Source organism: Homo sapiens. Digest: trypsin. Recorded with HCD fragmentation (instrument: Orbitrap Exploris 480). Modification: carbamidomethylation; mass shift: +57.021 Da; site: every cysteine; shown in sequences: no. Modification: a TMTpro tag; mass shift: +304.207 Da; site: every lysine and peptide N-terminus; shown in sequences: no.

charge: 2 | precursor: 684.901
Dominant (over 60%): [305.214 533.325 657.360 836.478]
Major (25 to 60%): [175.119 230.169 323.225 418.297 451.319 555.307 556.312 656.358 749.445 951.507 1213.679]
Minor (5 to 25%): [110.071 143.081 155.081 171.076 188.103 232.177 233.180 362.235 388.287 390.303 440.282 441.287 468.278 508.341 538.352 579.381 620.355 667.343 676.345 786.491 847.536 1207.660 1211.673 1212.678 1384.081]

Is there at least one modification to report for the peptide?
Modifications to report: none.

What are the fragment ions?
305.214 (tag ion), 390.303 (a1), 418.297 (b1), 451.319 (y1), 533.325 (b2), 538.352 (y2), 620.355 (b3), 749.445 (y4), 836.478 (y5), 951.507 (y6)

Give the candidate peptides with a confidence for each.
* LDSNPSK	probable

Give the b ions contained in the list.
b1, b2 and b3.